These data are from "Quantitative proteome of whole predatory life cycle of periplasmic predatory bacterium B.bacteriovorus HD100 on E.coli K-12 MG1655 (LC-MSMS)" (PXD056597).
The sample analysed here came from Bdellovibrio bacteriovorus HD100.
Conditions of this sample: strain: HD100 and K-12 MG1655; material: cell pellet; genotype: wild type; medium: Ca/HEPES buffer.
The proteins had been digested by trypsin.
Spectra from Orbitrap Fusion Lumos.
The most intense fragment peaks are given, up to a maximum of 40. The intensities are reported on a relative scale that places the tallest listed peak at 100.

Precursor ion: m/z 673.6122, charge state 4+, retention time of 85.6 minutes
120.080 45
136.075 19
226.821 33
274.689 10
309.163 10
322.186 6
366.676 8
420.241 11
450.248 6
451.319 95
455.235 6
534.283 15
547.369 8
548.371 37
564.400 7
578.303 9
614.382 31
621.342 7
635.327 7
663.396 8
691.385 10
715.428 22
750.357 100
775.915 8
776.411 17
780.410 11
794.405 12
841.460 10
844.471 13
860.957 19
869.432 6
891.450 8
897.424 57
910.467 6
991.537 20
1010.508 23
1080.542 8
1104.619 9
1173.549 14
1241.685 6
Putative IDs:
- (+304.21)-DNTDFLLQQAHLFETYK(+304.21), 99%
Error: -0.2 ppm | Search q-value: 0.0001 | Organism: Bdellovibrio bacteriovorus | Neutral mass: 2690.420 Da
Peak labels:
120.080 45 imm(F)
136.075 19 imm(Y)
226.821 33 n/a
274.689 10 n/a
309.163 10 n/a
322.186 6 internal AHL
366.676 8 n/a
420.241 11 b1
450.248 6 internal QAHL
451.319 95 y1
455.235 6 n/a
534.283 15 b2
547.369 8 n/a
548.371 37 n/a
564.400 7 n/a
578.303 9 n/a
614.382 31 y2
621.342 7 y7^2+
635.327 7 b3
663.396 8 n/a
691.385 10 n/a
715.428 22 y3
750.357 100 b4
775.915 8 y10-18^2+
776.411 17 y10-17^2+
780.410 11 n/a
794.405 12 b11^2+
841.460 10 y11^2+
844.471 13 y4
860.957 19 n/a
869.432 6 a5
891.450 8 n/a
897.424 57 b5
910.467 6 n/a
991.537 20 y5
1010.508 23 b6
1080.542 8 n/a
1104.619 9 y6
1173.549 14 n/a
1241.685 6 y7